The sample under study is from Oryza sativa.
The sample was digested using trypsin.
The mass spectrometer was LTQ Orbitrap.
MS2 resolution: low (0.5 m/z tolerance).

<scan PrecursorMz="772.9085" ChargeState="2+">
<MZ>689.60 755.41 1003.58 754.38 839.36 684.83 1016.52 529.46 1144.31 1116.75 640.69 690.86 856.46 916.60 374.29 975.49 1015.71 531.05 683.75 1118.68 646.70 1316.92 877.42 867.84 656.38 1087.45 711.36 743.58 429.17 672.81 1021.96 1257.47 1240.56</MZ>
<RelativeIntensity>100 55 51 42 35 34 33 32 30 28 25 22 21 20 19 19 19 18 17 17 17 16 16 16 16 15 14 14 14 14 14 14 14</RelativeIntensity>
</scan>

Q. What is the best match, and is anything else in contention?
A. VEAELSNIC[Carbamidomethyl]AGILR - very strong, 99%

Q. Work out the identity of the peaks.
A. 689.60 [y(6)]; 1003.58 [y(9)]; 1016.52 [b(9)]; 529.46 [y(5)]; 1116.75 [y(10)]; 856.46 [b(8)]; 916.60 [y(8)]; 1316.92 [y(12)]; 1087.45 [b(10)]; 743.58 [b(7)]; 429.17 [b(4)]

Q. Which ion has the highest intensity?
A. m/z 689.60 is due to y(6), that is, the last 6 residues (CAGILR), charge 1+.